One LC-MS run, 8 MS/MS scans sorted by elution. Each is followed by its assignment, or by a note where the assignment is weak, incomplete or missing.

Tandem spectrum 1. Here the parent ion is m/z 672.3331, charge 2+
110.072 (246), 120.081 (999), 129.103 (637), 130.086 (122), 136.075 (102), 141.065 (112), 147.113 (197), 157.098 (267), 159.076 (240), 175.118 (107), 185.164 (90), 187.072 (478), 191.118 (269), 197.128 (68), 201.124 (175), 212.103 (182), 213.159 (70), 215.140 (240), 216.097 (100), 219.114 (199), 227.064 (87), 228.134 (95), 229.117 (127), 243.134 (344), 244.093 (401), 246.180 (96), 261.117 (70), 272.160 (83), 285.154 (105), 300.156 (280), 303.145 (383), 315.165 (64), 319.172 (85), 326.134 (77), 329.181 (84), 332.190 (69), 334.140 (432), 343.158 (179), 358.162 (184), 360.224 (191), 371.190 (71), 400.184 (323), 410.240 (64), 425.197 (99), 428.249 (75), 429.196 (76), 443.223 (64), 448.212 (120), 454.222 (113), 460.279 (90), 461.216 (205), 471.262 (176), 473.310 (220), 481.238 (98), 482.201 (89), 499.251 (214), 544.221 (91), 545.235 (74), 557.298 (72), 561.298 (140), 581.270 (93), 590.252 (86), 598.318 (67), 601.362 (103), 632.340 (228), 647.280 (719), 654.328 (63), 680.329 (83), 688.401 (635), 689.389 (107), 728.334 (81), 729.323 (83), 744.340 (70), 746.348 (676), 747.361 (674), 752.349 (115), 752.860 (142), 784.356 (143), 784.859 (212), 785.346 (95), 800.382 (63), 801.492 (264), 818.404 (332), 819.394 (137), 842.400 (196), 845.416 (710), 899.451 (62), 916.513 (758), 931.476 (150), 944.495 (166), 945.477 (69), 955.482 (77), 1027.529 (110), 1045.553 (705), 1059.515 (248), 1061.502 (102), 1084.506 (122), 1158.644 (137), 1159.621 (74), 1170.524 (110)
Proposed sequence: GVQDVVVGEGTHF
Confidence: almost certain
Modifications: none | Precursor error: -0.1 ppm | Source protein: Prohibitin 1 isoform X1 (phb, A0AC58IDC6)
Peak assignments:
imm(F): 120.081
y6: 647.280
y8: 845.416
y7: 746.348
a2: 129.103
int(GEG): 244.093
y2: 303.145
b4: 400.184
b2: 157.098
y10: 1059.515
imm(H): 110.072
b5: 499.251
y4: 461.216
y9: 944.495
b3: 285.154
b5-H2O: 481.238
y5: 590.252
y7-H2O: 728.334
b6: 598.318

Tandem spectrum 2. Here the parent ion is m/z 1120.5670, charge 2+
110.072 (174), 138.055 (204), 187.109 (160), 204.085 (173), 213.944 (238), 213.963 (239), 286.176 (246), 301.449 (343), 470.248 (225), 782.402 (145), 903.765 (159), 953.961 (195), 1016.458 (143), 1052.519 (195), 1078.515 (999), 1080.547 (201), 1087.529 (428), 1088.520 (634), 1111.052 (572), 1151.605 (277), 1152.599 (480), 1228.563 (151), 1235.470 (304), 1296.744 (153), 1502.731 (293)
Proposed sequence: SVVLNSHTDVVPVYEEHWK selected as M+2
Confidence: highly likely
Modifications: none
Peak assignments:
precursor-NH3++: 1111.052
b11 isotope: 1152.599
y8: 1087.529
b11: 1151.605
b3: 286.176
y3: 470.248
b10: 1052.519
imm(H): 110.072
b2: 187.109

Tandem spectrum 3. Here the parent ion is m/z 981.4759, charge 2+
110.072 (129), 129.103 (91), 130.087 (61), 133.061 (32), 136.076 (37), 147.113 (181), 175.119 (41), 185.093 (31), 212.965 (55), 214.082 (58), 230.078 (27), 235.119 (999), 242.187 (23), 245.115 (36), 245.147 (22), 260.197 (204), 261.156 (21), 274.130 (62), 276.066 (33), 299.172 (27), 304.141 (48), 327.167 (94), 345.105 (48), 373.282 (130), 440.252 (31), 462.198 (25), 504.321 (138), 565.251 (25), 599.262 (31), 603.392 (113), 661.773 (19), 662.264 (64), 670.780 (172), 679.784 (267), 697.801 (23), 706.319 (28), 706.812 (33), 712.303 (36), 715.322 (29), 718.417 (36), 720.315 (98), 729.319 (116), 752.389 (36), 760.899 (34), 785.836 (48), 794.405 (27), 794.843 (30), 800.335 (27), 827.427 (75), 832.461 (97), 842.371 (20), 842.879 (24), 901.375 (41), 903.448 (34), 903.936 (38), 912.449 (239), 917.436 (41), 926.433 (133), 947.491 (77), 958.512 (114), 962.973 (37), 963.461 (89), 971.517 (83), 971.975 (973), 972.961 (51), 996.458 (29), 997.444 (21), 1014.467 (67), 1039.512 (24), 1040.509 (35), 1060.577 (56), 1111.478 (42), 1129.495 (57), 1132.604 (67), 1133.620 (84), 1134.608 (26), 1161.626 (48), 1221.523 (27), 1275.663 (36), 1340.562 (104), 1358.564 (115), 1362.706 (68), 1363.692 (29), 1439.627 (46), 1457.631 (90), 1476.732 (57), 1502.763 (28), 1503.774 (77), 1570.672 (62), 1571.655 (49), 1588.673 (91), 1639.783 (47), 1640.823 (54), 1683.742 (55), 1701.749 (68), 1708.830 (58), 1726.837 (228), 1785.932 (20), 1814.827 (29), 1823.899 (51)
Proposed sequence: HPSYNSNTLDNDVMLIK selected as M+1
Confidence: almost certain
Modifications: none | Source protein: trypsin (prss1, Q561Z7)
Peak assignments:
b2: 235.119
precursor-H2O++: 971.975
b12++: 679.784
y16++: 912.449
y15: 1726.837
y2: 260.197
y1: 147.113
b12-H2O++: 670.780
y4: 504.321
y3: 373.282
imm(H): 110.072
b13++: 729.319
b12: 1358.564
y5: 603.392
b12-H2O: 1340.562
b13-H2O++: 720.315
y7: 832.461
y1-H2O: 129.103
b14: 1588.673
b13: 1457.631
y8: 947.491
y12: 1362.706
b15: 1701.749
b9: 1014.467
b14-H2O: 1570.672
y1-NH3: 130.087
y15-H2O: 1708.830
b10: 1129.495
y13: 1476.732
y9: 1060.577
b15-H2O: 1683.742
y16: 1823.899
b14-NH3: 1571.655
b14-H2O++: 785.836
y10: 1161.626
int(DND): 345.105
b3-H2O: 304.141
b13-H2O: 1439.627
b10-H2O: 1111.478
b8: 901.375
y16-NH3++: 903.936
imm(Y): 136.076
y11: 1275.663
y6: 718.417
y16-H2O++: 903.448
b5: 599.262
int(PS): 185.093
b14++: 794.843
b9-H2O: 996.458
b16: 1814.827
int(DN): 230.078
b7: 800.335
int(PSYN): 462.198
b10++: 565.251
b15-H2O++ isotope: 842.879
y2-H2O: 242.187
b9-NH3: 997.444
b15-H2O++: 842.371

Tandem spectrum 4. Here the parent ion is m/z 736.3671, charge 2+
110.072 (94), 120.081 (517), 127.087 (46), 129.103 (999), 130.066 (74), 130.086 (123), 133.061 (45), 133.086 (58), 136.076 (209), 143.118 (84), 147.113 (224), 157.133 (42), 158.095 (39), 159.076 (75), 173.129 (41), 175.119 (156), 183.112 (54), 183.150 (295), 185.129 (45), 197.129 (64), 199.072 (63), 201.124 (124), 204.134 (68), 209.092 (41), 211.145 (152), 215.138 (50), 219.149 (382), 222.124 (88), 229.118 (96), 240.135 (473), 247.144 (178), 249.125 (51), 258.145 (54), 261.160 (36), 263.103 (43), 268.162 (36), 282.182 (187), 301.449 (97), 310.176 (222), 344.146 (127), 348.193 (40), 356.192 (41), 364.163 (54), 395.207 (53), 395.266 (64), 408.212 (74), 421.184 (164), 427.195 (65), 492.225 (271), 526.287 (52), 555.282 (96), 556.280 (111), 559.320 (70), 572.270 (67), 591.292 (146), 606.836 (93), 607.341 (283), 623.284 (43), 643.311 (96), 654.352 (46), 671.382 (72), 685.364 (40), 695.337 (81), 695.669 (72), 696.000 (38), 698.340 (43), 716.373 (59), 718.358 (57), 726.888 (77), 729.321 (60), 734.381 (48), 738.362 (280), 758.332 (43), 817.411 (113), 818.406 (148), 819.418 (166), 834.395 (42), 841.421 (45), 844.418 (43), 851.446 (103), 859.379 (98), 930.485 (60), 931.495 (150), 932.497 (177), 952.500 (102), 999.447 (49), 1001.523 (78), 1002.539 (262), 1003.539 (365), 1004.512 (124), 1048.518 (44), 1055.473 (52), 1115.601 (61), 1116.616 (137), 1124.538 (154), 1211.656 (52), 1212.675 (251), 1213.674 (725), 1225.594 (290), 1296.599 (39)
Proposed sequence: VFTGDTLFVAGC[Carbamidomethyl]GK
Confidence: almost certain
Modifications: carbamidomethylation on C12 | Precursor error: +1.3 ppm | Source protein: Hydroxyacylglutathione hydrolase, mitochondrial (hagh, Q6P963)
Peak assignments:
y1-H2O: 129.103
imm(F): 120.081
a2: 219.149
y12: 1225.594
y7: 738.362
y5: 492.225
y1: 147.113
b2: 247.144
y4: 421.184
y11: 1124.538
y6: 591.292
y1-NH3: 130.086
y8: 851.446
y9: 952.500
y2: 204.134
b7-H2O: 716.373
y3: 364.163
b7: 734.381
b3: 348.193

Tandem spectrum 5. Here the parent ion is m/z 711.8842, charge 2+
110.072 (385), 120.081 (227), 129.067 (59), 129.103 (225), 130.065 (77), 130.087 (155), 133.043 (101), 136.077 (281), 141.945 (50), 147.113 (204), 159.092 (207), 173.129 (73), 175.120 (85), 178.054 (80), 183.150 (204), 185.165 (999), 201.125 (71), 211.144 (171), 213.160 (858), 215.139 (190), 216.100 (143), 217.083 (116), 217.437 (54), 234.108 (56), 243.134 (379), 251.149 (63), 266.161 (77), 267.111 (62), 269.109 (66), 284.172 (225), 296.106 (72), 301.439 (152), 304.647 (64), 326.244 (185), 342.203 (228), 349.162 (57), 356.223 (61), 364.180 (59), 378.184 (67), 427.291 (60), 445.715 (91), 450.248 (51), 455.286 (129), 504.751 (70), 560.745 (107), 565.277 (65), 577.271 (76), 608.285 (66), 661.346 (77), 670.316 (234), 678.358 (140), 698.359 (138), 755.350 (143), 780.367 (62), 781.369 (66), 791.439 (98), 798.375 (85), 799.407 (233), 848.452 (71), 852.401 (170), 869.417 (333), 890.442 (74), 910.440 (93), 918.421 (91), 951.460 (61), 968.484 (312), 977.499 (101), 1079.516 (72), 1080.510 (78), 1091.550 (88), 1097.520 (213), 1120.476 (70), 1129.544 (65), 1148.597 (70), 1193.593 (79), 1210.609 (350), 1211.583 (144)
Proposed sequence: LVLEVAQHLGENT
Confidence: almost certain
Modifications: none | Precursor error: +1.7 ppm | Source protein: ATP synthase subunit beta (atp5f1b, A8WGC6)
Peak assignments:
a2: 185.165
b2: 213.160
imm(H): 110.072
int(LE): 243.134
y11: 1210.609
y8: 869.417
y9: 968.484
y6: 670.316
int(VLE): 342.203
y10: 1097.520
int(LE-CO): 215.139
b3: 326.244
y2-H2O: 216.100
b4: 455.286
y2-NH3: 217.083
y7: 798.375
y11-NH3: 1193.593
y10-H2O: 1079.516
int(HL): 251.149
y7-H2O: 780.367
y9-NH3: 951.460
a4: 427.291
y2: 234.108
int(AQHL): 450.248

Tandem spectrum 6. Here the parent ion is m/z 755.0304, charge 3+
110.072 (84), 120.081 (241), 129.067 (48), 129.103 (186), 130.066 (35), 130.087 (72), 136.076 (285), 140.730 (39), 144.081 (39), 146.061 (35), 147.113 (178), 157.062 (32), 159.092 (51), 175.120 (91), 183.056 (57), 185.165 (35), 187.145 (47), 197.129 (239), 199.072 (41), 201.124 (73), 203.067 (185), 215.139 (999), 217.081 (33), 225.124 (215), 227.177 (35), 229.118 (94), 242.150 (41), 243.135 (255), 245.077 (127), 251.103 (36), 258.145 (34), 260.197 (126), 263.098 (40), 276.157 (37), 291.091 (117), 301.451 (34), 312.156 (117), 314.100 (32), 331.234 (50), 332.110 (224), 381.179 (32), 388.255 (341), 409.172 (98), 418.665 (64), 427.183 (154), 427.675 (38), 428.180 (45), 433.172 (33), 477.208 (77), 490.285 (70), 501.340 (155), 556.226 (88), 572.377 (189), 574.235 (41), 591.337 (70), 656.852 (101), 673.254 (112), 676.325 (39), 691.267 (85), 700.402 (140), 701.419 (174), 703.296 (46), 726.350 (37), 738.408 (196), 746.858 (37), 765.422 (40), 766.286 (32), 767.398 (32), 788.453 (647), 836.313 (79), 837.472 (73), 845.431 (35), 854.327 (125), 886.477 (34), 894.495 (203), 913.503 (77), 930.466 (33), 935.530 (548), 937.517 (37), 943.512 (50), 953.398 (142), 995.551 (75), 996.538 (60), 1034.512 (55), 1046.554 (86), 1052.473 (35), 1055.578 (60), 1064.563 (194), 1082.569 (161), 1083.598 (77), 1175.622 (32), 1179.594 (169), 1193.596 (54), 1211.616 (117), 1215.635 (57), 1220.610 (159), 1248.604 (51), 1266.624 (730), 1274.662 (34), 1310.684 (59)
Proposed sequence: W[Dioxidation]GDAGATYVVESTGVFTTIEK
Confidence: more likely than not
Peak assignments:
imm(Y): 136.076
imm(F): 120.081
y8: 894.495
y6: 738.408
y10-H2O: 1064.563
y1-H2O: 129.103
y1: 147.113
y10: 1082.569
b9: 953.398
b8: 854.327
y11: 1211.616
b7-H2O: 673.254
b7: 691.267
b8-H2O: 836.313
y9: 995.551
y7: 837.472
y1-NH3: 130.087
y4: 490.285
y5: 591.337
y12: 1310.684
y11-H2O: 1193.596
imm(W): 159.092
y2: 276.157
b10: 1052.473
y2-NH3++: 130.066
y2-H2O: 258.145

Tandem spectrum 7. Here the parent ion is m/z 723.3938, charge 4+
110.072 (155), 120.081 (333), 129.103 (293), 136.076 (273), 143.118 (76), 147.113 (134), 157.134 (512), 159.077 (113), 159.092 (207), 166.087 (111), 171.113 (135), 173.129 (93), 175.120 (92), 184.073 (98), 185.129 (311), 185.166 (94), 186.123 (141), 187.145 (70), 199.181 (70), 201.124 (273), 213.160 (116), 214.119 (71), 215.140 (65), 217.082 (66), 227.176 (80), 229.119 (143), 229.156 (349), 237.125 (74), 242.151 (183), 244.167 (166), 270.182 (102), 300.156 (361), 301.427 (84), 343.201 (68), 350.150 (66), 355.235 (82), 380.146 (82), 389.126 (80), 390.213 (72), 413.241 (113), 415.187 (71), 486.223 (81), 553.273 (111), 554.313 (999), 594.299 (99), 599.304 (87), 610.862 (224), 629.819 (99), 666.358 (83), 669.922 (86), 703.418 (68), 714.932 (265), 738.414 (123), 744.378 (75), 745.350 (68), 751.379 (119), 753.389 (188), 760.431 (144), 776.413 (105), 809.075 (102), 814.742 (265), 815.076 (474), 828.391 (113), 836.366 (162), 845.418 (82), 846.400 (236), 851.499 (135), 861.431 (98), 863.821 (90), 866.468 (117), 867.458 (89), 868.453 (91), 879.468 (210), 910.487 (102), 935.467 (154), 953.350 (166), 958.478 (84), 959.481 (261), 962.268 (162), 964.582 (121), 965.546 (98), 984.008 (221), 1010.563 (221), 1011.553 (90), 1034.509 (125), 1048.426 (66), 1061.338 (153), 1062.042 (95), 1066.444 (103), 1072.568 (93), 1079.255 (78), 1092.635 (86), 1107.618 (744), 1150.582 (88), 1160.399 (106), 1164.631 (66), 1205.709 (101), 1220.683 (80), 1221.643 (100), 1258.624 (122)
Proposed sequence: KEGNASGTTLLDALDAILPPSRPTDKPL
Confidence: highly likely
Modifications: none | Precursor error: +0.5 ppm | Source protein: Elongation factor 1-alpha (eef1a, Q92005)
Peak assignments:
y10++: 554.313
y10: 1107.618
int(LDA): 300.156
y2: 229.156
b10: 959.481
b9: 846.400
y11++: 610.862
y9: 1010.563
y14++: 760.431
b13: 1258.624
int(LLDA): 413.241
b9-H2O: 828.391
b13++: 629.819
b12++: 594.299
b11: 1072.568
b9-NH3++: 415.187
b8: 745.350

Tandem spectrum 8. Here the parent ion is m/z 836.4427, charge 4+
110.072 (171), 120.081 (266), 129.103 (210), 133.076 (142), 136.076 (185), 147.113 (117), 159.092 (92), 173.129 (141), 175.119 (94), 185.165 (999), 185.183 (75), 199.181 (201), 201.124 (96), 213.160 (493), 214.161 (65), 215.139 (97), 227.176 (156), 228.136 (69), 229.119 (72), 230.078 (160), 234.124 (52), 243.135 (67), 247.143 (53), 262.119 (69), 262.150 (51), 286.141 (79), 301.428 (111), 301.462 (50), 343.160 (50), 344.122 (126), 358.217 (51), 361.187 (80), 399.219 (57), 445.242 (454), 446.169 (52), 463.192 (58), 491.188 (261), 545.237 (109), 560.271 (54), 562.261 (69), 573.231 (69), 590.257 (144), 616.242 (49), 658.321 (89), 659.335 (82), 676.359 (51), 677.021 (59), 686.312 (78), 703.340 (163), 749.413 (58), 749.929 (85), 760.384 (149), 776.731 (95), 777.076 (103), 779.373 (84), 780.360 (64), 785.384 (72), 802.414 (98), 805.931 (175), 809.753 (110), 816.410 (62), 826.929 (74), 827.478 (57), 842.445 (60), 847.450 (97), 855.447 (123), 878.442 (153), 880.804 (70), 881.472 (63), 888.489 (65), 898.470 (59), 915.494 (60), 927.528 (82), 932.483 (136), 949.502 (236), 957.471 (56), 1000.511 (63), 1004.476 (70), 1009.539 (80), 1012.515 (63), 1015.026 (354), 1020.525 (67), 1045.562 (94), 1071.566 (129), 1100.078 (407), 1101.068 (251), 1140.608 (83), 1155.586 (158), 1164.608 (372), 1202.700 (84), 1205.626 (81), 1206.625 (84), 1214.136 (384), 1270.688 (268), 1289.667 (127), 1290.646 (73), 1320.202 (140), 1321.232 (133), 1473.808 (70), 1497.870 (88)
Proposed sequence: VINDNFVIVEGLMSTVHAITATQKTVDGPSGK selected as M+1
Confidence: almost certain
Modifications: none | Source protein: Glyceraldehyde-3-phosphate dehydrogenase (gapdh, Q5XJ10)
Peak assignments:
a2: 185.165
b2: 213.160
y5: 445.242
y22++: 1100.078
y24++: 1214.136
y23++: 1164.608
y20++: 1015.026
y25++: 1270.688
imm(F): 120.081
int(NDNF): 491.188
y19++: 949.502
y1-H2O: 129.103
y16++: 805.931
imm(H): 110.072
b6: 703.340
int(ND): 230.078
y23-H2O++: 1155.586
y8: 760.384
int(TV-CO): 173.129
y26++: 1320.202
y21++: 1071.566
y13: 1289.667
int(NDN): 344.122
y17++: 855.447
y1: 147.113
y24+++: 809.753
b7: 802.414
y25+++: 847.450
int(IT): 215.139
int(TV): 201.124
y23+++: 776.731
y7: 659.335
y24-NH3++: 1205.626
int(NFV): 361.187
int(VEG): 286.141
b6-NH3: 686.312
int(VE): 229.119
b7-NH3: 785.384
y15: 1473.808
int(NF): 262.119
int(IN): 228.136
y9: 888.489
b8: 915.494
y20+++: 677.021
b8-NH3: 898.470
y6: 560.271
int(FV): 247.143
int(NF-CO): 234.124
int(IND): 343.160

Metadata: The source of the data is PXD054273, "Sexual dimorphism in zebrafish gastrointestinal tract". This sample is of Danio rerio origin. The sample: material: gastrointestinal tract. Protease: trypsin. Peptides were fragmented with HCD and the spectra were recorded on Q Exactive HF.